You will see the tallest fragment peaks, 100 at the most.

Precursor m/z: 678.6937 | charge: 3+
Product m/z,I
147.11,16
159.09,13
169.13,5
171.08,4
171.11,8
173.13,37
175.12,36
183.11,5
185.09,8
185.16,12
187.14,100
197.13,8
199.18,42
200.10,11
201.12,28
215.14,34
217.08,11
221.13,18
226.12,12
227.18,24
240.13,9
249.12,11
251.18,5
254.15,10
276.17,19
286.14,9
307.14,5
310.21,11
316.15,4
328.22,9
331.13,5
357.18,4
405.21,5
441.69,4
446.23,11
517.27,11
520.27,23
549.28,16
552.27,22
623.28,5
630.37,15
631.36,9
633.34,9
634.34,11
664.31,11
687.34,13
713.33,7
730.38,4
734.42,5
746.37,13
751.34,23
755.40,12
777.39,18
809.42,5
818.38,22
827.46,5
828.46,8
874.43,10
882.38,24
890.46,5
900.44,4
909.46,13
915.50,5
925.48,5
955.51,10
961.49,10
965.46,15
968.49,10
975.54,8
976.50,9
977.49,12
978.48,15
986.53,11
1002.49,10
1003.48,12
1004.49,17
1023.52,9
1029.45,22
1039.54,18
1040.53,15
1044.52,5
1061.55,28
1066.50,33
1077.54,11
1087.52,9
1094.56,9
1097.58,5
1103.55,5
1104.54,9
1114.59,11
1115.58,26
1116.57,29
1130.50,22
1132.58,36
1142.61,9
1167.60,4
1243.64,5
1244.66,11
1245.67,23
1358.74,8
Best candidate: ISDTTGTLLAGNLLDKNC(+57.02)K
How sure: highly likely
PTMs: carbamidomethylation on C18
Molecular formula: C85H148N24O31S
Precursor error: +6.4 ppm
Intensity explained: 18%
Bond coverage: 11 of 18
Species: Dreissena polymorpha
Residues whose order the peaks leave open: I1-S2, T4-T7, G11-L13, K16-N17
Peaks accounted for: {"y1": 147.11, "a2": 173.13, "b2-18": 183.11, "b2": 201.12, "y2": 307.14, "b3": 316.15, "y4": 549.28, "y5": 664.31, "y6": 777.39, "b10-18": 955.51, "y9-17": 1044.52, "y9": 1061.55, "y10": 1132.58, "y11": 1245.67, "y12": 1358.74}

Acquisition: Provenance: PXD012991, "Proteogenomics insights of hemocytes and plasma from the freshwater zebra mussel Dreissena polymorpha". Taxon: Dreissena polymorpha. The digesting enzyme was trypsin. Recorded on Q Exactive.